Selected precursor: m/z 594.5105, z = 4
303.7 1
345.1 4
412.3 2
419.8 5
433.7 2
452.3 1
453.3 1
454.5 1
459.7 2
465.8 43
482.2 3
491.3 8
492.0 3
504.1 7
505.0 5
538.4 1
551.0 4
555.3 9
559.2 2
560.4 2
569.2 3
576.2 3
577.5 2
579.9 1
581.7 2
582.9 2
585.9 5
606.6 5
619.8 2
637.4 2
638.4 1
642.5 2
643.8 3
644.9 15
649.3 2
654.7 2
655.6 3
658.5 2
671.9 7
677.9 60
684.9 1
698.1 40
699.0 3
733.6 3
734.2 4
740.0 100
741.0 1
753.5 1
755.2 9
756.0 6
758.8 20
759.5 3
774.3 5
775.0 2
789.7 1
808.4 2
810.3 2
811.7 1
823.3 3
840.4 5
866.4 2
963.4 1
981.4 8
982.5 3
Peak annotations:
y6 808.4
y11++ 698.1
y11+++ 465.8
y12++ 755.2
y14++ 840.4
y16+++ 644.9
y17+++ 677.9
y18+++ 740.0
y19+++ 758.8
b3 345.1
b8 866.4
b9 981.4
b9 M+1 982.5
Best candidate: TGWVDHGIDPC[+57.0215]ESISDHMYR
How sure: 99%
Also possible: nothing close
Calculated mass: 2374.0107 Da
Cleavages seen: 8 of 19
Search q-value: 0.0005
Species: Saccharomyces cerevisiae
Observed mass: 2374.013 Da

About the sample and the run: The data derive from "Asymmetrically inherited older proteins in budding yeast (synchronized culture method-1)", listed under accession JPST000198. The sample originates from Saccharomyces cerevisiae. Sample details: material: daughter cells; treatment: alpha-factor synchronization; time: one cell cycle after G1 release; fraction: fraction 5. enzyme=trypsin. Instrument of acquisition: LTQ Orbitrap. Fragment m/z values are accurate only to about 0.5.